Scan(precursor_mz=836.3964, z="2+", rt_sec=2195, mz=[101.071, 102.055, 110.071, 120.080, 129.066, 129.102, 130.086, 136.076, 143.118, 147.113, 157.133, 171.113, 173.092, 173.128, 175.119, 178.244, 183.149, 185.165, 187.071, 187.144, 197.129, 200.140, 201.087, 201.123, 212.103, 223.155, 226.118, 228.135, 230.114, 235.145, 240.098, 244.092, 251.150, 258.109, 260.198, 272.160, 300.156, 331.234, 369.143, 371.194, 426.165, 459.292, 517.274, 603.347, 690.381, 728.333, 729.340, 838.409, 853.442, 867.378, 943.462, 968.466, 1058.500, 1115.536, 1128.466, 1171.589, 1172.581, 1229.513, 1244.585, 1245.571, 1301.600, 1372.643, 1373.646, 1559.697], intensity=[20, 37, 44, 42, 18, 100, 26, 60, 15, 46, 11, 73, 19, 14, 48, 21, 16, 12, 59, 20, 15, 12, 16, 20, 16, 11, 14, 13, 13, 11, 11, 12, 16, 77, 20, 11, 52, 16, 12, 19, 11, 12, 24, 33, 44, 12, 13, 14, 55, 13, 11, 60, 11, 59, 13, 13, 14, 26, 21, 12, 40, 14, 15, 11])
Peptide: IGEAGEFDYSGSQALK (0.99)
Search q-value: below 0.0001 | Neutral mass: 1670.778 Da
Marked peaks: 101.071 = imm(Q), 102.055 = imm(E), 120.080 = imm(F), 129.066 = internal AG, 129.102 = y1-H2O, 130.086 = y1-NH3, 136.076 = imm(Y), 143.118 = a2, 147.113 = y1, 171.113 = b2, 173.092 = internal EA-CO, 187.071 = internal GE, 201.087 = internal EA, 240.098 = internal GEA-H2O, 258.109 = internal GEA, 260.198 = y2, 272.160 = a3, 300.156 = b3, 331.234 = y3, 371.194 = b4, 426.165 = internal FDY, 459.292 = y4, 603.347 = y6, 690.381 = y7, 853.442 = y8, 968.466 = y9, 1115.536 = y10, 1244.585 = y11, 1301.600 = y12, 1372.643 = y13, 1373.646 = y13 13C

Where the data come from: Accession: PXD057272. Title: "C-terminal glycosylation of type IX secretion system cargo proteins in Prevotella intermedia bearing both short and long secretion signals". The sample is from Prevotella intermedia ATCC 25611 = DSM 20706. Conditions of this sample: strain: ATCC 25611; medium: brain-heart infusion and tryptic soy broth with hemin, vitamin K and cysteine; time: 24 h growth. Digestion protease: trypsin. MS instrument: Orbitrap Fusion Lumos.